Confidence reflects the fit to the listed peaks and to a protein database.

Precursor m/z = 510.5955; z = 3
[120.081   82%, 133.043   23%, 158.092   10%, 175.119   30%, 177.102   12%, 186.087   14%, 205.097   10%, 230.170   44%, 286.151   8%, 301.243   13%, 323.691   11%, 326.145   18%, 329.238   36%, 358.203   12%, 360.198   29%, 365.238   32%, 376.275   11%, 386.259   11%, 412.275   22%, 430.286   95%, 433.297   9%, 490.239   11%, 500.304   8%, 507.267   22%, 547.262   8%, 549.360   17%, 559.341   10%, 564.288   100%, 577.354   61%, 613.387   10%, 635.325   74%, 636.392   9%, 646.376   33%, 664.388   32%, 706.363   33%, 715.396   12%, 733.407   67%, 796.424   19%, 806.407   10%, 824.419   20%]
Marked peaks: 120.081 is Imm-F, 133.043 is Imm-C(cam), 158.092 is y1-NH3, 175.119 is y1, 177.102 is internal GF-CO, 186.087 is internal GQ, 205.097 is internal GF, 230.170 is tag ion, 286.151 is y2-NH3, 301.243 is a1, 329.238 is b1, 360.198 is y3, 412.275 is b2-H2O, 430.286 is b2, 490.239 is y4-NH3, 507.267 is y4, 547.262 is y5-NH3, 549.360 is a3, 559.341 is b3-H2O, 564.288 is y5, 577.354 is b3, 635.325 is y6, 636.392 is a4, 646.376 is b4-H2O, 664.388 is b4, 706.363 is y7, 796.424 is a5, 806.407 is b5-H2O, 824.419 is b5
Proposed sequence: (tmt)-VTFSC(cam)AAGFGQR
Probability correct: 0.99
PTMs: a TMT 6/10/11-plex tag on the N-terminus and carbamidomethylation on C5; Chemical formula: C64[13C]4H105N18[15N]O19S; Calculated monoisotopic mass: 1528.7659 Da; Backbone bonds with an ion: 10 of 11; Source protein: Dynactin subunit 1 (DCTN1, Q14203); Order not shown by the fragments: G10-Q11

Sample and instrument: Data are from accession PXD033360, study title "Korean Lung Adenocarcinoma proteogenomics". Organism(s): Homo sapiens. Recorded for this sample: material: lung tissue; clinical group: never-smoker lung adenocarcinoma without EGFR or ALK alteration; extract: tryptic peptides, high-pH reversed-phase fraction, global proteome; fraction: 15. Proteins were cut into peptides with trypsin. The instrument was Q Exactive, and the fragmentation method was HCD.